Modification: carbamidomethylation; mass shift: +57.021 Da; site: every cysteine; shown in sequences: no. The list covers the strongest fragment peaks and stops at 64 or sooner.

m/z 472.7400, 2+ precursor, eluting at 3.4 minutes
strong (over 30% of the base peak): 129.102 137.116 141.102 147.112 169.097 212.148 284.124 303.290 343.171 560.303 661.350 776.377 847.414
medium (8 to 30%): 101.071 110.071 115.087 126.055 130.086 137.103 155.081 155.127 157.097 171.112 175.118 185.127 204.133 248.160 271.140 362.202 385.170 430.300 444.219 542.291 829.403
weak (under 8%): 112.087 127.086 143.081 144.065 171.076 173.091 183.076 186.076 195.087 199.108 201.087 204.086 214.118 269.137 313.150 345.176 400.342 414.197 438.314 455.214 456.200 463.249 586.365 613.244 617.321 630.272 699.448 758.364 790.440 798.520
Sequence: PADTPTNTK
Confidence in the match: 0.90
PTMs: none; Chemical formula: C39H65N11O16; Theoretical neutral mass: 943.4611 Da; Precursor error: +4.6 ppm; Backbone bonds with an ion: 8 of 8; Neutral mass: 943.465 Da
Peak assignments: y1-H2O = 129.10 | y1-NH3 = 130.09 | a2 = 141.10 | y1 = 147.11 | b2 = 169.10 | int(TP-CO) = 171.11 | int(TP) = 199.11 | y2 = 248.16 | b3 = 284.12 | int(PTN) = 313.15 | y3-NH3 = 345.18 | y3 = 362.20 | b4 = 385.17 | int(TPTN) = 414.20 | y4 = 463.25 | y5-H2O = 542.29 | y5 = 560.30 | y6 = 661.35 | y7-H2O = 758.36 | y7 = 776.38 | y8-H2O = 829.40 | y8 = 847.41

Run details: The sample material stems from Homo sapiens. Sample conditions: strain: HEK293; material: cells; extract: total proteome; method: SILAC labelling; fraction: 07. Method used for fragmentation: HCD.